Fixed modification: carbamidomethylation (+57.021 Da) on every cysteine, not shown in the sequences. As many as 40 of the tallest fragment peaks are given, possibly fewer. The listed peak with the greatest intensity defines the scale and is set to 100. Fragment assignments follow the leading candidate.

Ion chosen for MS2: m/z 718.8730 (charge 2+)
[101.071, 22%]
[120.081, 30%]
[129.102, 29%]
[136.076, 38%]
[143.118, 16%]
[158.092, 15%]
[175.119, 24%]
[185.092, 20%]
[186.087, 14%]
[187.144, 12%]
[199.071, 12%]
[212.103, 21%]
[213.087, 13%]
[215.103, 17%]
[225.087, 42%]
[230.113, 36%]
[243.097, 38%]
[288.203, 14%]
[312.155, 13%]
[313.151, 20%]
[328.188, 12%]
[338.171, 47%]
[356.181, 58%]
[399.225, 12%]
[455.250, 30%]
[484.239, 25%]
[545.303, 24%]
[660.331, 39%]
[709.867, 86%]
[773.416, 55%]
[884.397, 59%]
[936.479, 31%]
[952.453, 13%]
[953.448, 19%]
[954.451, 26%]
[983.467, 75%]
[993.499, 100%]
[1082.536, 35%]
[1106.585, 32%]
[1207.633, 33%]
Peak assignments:
* 101.071 = a1
* 136.076 = immonium Y
* 212.103 = b2-H2O
* 213.087 = b2-NH3
* 230.113 = b2
* 313.151 = b3-H2O
* 484.239 = b5-NH3
* 545.303 = y4
* 660.331 = y5
* 709.867 = p-H2O²⁺
* 773.416 = y6
* 936.479 = y7
* 993.499 = y8
* 1106.585 = y9
* 1207.633 = y10
Rank 1: QTTLGYIDQLRE
How sure: very high
Modified residues: none
Precursor mass error: +0.5 ppm
Cleavages seen: 7 of 11
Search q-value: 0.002
Measured neutral mass: 1435.731 Da

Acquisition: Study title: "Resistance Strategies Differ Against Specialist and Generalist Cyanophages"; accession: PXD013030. Experimental condition: organism: Synechococcus; treatment: cyanophage infection. Enzyme used for proteolysis: trypsin. Acquisition: HCD on Q Exactive.